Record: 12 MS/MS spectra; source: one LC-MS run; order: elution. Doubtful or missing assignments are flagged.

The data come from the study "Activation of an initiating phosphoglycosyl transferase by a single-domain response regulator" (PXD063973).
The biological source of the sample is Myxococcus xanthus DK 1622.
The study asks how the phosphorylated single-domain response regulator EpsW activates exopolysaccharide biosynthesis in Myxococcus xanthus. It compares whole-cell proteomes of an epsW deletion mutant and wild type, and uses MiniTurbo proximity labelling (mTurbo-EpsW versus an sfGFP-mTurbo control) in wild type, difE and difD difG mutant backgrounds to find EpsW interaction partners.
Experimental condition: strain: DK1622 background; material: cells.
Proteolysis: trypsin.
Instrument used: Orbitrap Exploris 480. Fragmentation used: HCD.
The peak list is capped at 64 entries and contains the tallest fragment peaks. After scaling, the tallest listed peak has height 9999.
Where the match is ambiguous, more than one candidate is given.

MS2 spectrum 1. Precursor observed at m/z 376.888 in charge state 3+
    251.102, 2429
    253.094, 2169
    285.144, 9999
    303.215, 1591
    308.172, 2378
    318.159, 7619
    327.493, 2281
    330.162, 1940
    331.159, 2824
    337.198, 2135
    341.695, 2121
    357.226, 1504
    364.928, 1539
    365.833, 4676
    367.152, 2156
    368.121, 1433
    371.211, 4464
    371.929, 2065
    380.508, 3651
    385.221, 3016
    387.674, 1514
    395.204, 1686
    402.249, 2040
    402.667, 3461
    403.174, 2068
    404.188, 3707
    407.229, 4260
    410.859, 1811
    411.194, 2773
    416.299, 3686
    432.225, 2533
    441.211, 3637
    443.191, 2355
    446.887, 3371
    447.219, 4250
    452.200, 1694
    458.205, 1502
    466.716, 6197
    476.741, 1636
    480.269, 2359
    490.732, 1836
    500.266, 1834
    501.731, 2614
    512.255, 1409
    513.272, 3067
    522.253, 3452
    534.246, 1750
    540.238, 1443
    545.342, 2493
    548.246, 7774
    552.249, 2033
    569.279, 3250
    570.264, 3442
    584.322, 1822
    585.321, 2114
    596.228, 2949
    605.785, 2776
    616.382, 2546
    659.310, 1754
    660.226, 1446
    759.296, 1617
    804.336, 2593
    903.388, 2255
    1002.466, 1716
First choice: REVQAELKR
Confidence: 90%
Modifications: none | Molecular formula: C47H85N17O15 | Cleavages seen: 5 of 8 | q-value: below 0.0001 | Protein: L-glutamate gamma-semialdehyde dehydrogenase (pruA, Q1CZZ5) | Measured neutral mass: 1127.642 Da | Residues the ladder does not order: R1-V3, K8-R9
Annotation:
303.215,y(2)
357.226,a(3)
371.211,prec-17(3+)
385.221,b(3)
416.299,y(3)
513.272,b(4)
545.342,y(4)
584.322,b(5)
616.382,y(5)

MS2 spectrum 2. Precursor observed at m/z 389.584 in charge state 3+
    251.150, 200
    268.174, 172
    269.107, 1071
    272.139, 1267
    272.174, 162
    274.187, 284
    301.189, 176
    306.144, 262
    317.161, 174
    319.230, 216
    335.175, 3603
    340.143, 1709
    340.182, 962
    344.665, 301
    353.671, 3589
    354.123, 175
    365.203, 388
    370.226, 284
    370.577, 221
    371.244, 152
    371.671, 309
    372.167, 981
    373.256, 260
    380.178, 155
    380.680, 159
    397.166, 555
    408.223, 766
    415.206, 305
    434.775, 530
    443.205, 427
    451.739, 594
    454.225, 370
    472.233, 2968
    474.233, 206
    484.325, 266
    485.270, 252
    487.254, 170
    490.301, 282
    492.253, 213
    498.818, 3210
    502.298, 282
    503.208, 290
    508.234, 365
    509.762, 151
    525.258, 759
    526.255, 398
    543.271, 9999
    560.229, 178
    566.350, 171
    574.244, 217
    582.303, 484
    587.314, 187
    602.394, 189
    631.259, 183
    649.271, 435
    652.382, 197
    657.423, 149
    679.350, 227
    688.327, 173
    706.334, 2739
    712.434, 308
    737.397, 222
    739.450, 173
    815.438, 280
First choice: GLKRPIEVVR
Confidence: 90%
Modifications: none | Molecular formula: C52H95N17O13 | Cleavages seen: 7 of 9 | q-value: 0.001 | Protein: Uncharacterized protein (MXAN_7390, Q1CVS6) | Measured neutral mass: 1165.730 Da | Residues the ladder does not order: P5-I6, V9-R10
Annotation:
268.174,b(5)-17(2+)
274.187,y(2)
370.577,y(9)(3+)
373.256,y(3)
434.775,y(7)(2+)
485.270,y(4)-17
490.301,y(8)-17(2+)
498.818,y(8)(2+)
502.298,y(4)
712.434,y(6)

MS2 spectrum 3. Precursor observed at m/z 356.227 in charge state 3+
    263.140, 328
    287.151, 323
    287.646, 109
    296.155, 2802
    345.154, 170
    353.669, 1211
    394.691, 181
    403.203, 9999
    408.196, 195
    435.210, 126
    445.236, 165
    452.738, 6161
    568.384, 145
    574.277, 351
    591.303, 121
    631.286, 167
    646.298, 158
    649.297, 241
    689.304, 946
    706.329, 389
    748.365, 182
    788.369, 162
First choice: TGQVIPVKPK
Confidence: 60%
Measured neutral mass: 1065.659 Da
Annotation:
568.384,y(5)

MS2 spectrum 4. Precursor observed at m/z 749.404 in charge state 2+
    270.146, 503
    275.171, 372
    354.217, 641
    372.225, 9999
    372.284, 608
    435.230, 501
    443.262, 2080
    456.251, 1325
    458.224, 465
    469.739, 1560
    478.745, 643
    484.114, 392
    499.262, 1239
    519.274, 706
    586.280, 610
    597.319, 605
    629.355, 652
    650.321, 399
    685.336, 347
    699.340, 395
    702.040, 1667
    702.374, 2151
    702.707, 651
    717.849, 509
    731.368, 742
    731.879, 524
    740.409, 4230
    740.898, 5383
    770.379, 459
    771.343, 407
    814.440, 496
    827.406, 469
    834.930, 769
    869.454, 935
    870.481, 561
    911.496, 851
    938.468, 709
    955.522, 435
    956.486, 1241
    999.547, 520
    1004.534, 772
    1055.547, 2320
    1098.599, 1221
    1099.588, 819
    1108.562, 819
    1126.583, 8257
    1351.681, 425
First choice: QRVDEAAVSVAPGAK
Confidence: 99%
Modifications: none | Molecular formula: C63H108N20O22 | Cleavages seen: 9 of 14 | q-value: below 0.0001 | Protein: Zinc finger/thioredoxin putative domain-containing protein (MXAN_5813, Q1D073) | Measured neutral mass: 1496.793 Da | Residues the ladder does not order: Q1-D4, E5-A6, G13-A14
Annotation:
275.171,y(3)
372.225,y(4)
435.230,b(8)(2+)
443.262,y(5)
469.739,b(9)-18(2+)
478.745,b(9)(2+)
499.262,b(4)
519.274,b(10)-18(2+)
629.355,y(7)
699.340,b(6)
740.409,prec-18(2+)
740.898,prec-17(2+)
770.379,b(7)
869.454,b(8)
938.468,b(9)-18
956.486,b(9)
999.547,y(11)
1055.547,b(10)
1108.562,b(11)-18
1126.583,b(11)
1351.681,b(14)

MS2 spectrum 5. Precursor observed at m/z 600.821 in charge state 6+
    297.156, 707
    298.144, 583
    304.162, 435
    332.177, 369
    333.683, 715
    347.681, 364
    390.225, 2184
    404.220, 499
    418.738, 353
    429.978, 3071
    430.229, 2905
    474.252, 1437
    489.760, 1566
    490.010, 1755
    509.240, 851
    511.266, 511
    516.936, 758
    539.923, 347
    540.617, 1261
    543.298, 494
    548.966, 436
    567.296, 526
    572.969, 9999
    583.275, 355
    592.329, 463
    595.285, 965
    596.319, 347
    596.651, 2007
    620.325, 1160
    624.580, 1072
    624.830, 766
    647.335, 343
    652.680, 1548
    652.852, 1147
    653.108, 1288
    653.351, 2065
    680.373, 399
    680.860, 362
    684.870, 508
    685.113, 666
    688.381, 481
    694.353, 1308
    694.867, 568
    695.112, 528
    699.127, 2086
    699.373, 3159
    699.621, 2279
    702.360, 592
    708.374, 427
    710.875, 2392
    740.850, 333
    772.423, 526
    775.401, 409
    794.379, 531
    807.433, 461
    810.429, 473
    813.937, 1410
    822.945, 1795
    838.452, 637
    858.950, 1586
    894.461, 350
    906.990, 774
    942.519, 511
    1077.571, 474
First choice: VHKDDVLGQLNRPATPAAPAQPAGPRPNAAREER
Confidence: 90%
Modifications: none | Molecular formula: C153H251N53O48 | Cleavages seen: 13 of 33 | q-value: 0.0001 | Protein: Dihydrolipoyllysine-residue succinyltransferase component of 2-oxoglutarate dehydrogenase complex (sucB, Q1CZK2) | Measured neutral mass: 3598.882 Da | Residues the ladder does not order: V1-D5, G8-R12, P13-A14, P22-E32, E33-R34
Annotation:
297.156,int. PAQ
298.144,b(5)(2+)
304.162,y(2)
347.681,b(6)(2+)
404.220,b(7)(2+)
474.252,y(13)(3+)
516.936,y(14)(3+)
540.617,y(15)(3+)
548.966,b(15)(3+)
572.969,y(16)(3+)
595.285,b(5)
596.651,y(17)(3+)
620.325,y(18)(3+)
652.680,y(19)(3+)
653.351,y(12)-18(2+)
688.381,b(12)(2+)
694.353,b(6)
702.360,y(13)-17(2+)
710.875,y(13)(2+)
772.423,b(14)(2+)
807.433,b(7)
810.429,y(15)(2+)
813.937,b(15)-18(2+)
822.945,b(15)(2+)
858.950,y(16)(2+)
894.461,y(17)(2+)
906.990,b(17)(2+)
942.519,b(18)(2+)

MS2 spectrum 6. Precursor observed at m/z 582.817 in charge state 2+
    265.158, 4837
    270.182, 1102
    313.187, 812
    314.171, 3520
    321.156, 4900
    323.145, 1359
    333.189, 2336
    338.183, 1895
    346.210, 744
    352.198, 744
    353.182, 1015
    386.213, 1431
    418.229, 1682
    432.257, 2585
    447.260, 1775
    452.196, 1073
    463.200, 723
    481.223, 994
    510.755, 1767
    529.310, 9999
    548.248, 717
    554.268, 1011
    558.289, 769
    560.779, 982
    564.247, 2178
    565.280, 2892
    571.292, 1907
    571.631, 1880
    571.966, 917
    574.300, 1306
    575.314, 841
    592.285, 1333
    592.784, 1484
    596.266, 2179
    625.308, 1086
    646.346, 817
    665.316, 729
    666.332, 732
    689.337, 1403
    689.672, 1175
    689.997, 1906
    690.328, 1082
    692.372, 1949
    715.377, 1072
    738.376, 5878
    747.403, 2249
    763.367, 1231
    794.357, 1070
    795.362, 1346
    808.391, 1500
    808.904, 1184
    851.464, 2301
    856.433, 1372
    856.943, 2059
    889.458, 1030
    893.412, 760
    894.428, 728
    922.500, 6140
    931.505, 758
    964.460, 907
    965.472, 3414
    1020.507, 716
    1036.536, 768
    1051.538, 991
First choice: LEAIYQTAQK
Confidence: 99%
Modifications: none | Molecular formula: C52H85N13O17 | Cleavages seen: 7 of 9 | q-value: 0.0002 | Protein: Transporter, MotA/TolQ/ExbB proton channel family (MXAN_5753, Q1D0D3) | Measured neutral mass: 1163.619 Da | Residues the ladder does not order: A8-K10
Annotation:
314.171,b(3)
346.210,y(3)
447.260,y(4)
558.289,y(5)-17
574.300,prec-17(2+)
575.314,y(5)
738.376,y(6)
851.464,y(7)
922.500,y(8)
1051.538,y(9)
Probable second peptide in the scan: QIQEDPWHRADEKYPVGTR (4+, m/z 582.04): y(3) 333.189, y(4) 432.257, y(5) 529.310, y(6) 692.372

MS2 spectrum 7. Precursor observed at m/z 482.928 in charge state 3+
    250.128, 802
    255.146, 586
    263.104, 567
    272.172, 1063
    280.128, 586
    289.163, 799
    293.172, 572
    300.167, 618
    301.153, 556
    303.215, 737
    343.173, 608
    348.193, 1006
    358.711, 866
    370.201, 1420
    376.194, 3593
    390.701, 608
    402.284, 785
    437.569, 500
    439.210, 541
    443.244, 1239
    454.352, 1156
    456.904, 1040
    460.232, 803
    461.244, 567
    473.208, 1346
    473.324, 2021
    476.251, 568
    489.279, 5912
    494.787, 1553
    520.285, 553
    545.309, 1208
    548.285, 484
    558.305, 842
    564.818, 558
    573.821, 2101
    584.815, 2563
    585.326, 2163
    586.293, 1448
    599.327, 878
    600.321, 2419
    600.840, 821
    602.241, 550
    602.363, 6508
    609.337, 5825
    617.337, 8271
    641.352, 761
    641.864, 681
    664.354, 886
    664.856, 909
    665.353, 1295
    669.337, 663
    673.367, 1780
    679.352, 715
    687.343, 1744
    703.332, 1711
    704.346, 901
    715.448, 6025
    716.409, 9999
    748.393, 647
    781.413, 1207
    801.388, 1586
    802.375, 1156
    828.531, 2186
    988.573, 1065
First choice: LTHFTVAASSLSGR
Confidence: 60%
Measured neutral mass: 1445.762 Da
Annotation:
548.285,y(11)(2+)
599.327,b(12)-18(2+)
600.321,b(5)
748.393,y(8)
Probable second peptide in the scan: TFVQLSGGR (2+, m/z 482.76): y(3) 289.163, b(3) 348.193, y(4) 376.194, b(4) 476.251, y(5) 489.279, y(6) 617.337, y(7) 716.409

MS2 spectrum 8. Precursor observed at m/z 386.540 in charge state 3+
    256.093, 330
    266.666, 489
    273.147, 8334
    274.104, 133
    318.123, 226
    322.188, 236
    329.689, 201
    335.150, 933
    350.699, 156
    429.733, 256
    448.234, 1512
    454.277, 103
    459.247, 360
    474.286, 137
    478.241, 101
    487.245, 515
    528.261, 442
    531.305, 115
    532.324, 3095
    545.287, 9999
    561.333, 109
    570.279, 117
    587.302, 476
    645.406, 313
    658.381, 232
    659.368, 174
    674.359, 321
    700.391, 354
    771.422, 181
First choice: ALDSALQHFR
Confidence: 90%
Modifications: none | Molecular formula: C51H80N16O15 | Cleavages seen: 7 of 9 | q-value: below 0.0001 | Protein: Aminopeptidase N (MXAN_5137, Q1D232) | Measured neutral mass: 1156.598 Da | Residues the ladder does not order: A1-L2, F9-R10
Annotation:
322.188,y(2)
350.699,y(5)(2+)
429.733,y(7)(2+)
459.247,y(3)
478.241,y(8)-18(2+)
487.245,y(8)(2+)
570.279,y(4)-17
587.302,y(4)
700.391,y(5)
771.422,y(6)

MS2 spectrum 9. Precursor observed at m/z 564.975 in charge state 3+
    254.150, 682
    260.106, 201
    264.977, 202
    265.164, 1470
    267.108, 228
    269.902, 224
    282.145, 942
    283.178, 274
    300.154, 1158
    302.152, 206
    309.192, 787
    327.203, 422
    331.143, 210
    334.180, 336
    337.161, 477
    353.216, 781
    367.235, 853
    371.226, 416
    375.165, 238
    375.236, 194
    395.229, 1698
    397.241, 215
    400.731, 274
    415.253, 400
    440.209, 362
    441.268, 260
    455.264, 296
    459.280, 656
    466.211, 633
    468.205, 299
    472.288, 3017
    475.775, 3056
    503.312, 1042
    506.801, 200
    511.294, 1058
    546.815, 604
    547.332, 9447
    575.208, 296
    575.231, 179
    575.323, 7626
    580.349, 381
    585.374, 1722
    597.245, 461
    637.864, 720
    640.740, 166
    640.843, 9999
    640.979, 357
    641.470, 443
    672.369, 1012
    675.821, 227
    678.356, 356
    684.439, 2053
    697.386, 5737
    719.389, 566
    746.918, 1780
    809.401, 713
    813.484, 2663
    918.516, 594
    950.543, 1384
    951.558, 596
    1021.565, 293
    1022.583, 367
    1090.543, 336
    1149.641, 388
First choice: EAVLMGAAHEVLPLSR
Confidence: 99%
Modifications: none | Molecular formula: C74H125N21O22S | Cleavages seen: 12 of 15 | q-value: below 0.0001 | Measured neutral mass: 1691.903 Da | Residues the ladder does not order: E1-A2, L14-R16
Annotation:
260.106,int. MGA
267.108,int. HE
282.145,b(3)-18
300.154,b(3)
302.152,int. LMG
331.143,int. MGAA
337.161,int. GAAH
375.236,y(3)
395.229,b(4)-18
455.264,y(4)-17
472.288,y(4)
475.775,y(8)(2+)
511.294,y(9)(2+)
546.815,y(10)(2+)
575.323,y(11)(2+)
585.374,y(5)
640.843,y(12)(2+)
684.439,y(6)
697.386,y(13)(2+)
746.918,y(14)(2+)
813.484,y(7)
950.543,y(8)
1090.543,b(11)-18
1149.641,y(11)

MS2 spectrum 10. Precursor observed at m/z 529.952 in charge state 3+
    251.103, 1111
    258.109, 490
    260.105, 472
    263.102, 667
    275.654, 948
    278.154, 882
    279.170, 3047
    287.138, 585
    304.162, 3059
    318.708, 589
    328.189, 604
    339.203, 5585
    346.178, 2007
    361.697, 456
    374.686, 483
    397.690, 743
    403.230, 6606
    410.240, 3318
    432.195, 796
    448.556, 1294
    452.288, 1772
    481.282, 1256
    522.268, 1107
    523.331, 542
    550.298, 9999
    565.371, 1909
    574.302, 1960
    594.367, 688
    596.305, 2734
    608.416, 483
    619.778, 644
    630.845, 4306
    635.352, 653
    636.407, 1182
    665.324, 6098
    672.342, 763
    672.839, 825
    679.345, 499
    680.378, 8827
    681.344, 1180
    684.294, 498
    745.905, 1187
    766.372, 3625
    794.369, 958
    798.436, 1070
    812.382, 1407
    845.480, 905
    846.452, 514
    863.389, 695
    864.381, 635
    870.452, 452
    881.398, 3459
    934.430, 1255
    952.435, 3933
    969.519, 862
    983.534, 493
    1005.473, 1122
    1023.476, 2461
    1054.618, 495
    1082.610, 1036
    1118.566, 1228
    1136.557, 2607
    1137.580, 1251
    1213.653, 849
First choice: ILPQLAADTDFVER
Confidence: 99%
Modifications: none | Molecular formula: C71H114N18O23 | Cleavages seen: 10 of 13 | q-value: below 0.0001 | Protein: Serine/threonine protein kinase (MXAN_6570, Q1CY31) | Measured neutral mass: 1586.834 Da | Residues the ladder does not order: P3-Q4, E13-R14
Annotation:
258.109,int. AAD
263.102,int. DF
275.654,y(4)(2+)
287.138,y(2)-17
304.162,y(2)
339.203,int. LPQ
374.686,y(6)-18(2+)
403.230,y(3)
410.240,int. PQLA
432.195,y(7)-18(2+)
452.288,b(4)
550.298,y(4)
565.371,b(5)
596.305,int. PQLAAD
608.416,a(6)
636.407,b(6)
665.324,y(5)
681.344,y(12)(2+)
766.372,y(6)
863.389,y(7)-18
864.381,y(7)-17
881.398,y(7)
934.430,y(8)-18
952.435,y(8)
1005.473,y(9)-18
1023.476,y(9)
1136.557,y(10)

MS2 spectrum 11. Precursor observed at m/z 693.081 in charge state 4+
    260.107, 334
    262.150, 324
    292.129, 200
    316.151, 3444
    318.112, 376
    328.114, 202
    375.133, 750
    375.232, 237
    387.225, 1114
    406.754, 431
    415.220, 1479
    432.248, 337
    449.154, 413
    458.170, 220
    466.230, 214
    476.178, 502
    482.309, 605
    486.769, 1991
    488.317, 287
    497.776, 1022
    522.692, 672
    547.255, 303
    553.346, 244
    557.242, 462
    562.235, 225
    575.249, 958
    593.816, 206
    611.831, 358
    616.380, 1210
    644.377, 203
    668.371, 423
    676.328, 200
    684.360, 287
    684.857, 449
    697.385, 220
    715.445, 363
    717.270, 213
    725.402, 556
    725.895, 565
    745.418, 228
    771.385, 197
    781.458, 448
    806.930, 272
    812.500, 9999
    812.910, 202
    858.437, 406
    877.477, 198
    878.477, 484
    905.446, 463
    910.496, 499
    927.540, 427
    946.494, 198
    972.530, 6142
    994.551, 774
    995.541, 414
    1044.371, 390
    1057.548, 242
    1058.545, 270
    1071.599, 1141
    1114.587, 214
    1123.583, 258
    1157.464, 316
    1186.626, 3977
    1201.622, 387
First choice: M[+15.9949]M[+15.9949]GHDLPDDLYGAVVEPLGHVSAASR
Confidence: 90%
Modifications: oxidation on M1 and oxidation on M2 | Molecular formula: C118H185N33O40S2 | Cleavages seen: 8 of 25 | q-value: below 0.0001 | Protein: histidine kinase (MXAN_0612, Q1DEP3) | Measured neutral mass: 2768.295 Da | Residues the ladder does not order: M1-L6, P7-D9, G12-V14, P17-A24, S25-R26
Annotation:
262.150,y(2)
497.776,y(10)(2+)
522.692,b(9)(2+)
611.831,y(12)(2+)
717.270,b(6)
725.402,y(15)(2+)
806.930,y(16)(2+)
994.551,y(10)
1044.371,b(9)
1123.583,y(11)
1157.464,b(10)

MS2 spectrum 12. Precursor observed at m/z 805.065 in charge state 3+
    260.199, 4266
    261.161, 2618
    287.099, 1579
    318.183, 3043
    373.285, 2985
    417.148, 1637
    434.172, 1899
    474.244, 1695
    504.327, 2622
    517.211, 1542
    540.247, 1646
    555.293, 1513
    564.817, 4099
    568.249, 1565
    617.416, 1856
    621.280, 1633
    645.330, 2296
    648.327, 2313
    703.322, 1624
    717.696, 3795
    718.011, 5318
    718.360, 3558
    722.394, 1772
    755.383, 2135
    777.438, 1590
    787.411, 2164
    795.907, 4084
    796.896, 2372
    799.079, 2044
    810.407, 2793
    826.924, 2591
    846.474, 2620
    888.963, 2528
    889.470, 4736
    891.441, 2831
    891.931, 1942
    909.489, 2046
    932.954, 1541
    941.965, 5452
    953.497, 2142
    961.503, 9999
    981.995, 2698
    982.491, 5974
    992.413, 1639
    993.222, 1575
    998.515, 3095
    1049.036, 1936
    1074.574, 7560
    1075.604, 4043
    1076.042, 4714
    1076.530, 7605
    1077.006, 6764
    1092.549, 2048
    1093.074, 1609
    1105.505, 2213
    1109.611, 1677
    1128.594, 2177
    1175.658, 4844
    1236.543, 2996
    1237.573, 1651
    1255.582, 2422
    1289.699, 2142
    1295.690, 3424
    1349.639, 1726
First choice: SAASTLTEEEVWSIVQAHGGQGR
Confidence: 90%
Modifications: none | Molecular formula: C102H161N31O37 | Cleavages seen: 11 of 22 | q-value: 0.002 | Protein: 2-isopropylmalate synthase (MXAN_1284, Q1DCT2) | Measured neutral mass: 2412.173 Da | Residues the ladder does not order: S1-A3, E9-V11, S13-I14, Q16-H18, G19-R23
Annotation:
474.244,y(5)
555.293,y(11)(2+)
648.327,y(12)(2+)
799.079,prec-18(3+)
810.407,y(8)
826.924,y(15)(2+)
891.441,y(16)(2+)
909.489,y(9)
932.954,y(17)-18(2+)
941.965,y(17)(2+)
998.515,y(18)(2+)
1049.036,y(19)(2+)
1092.549,y(20)(2+)
1109.611,y(11)
1295.690,y(12)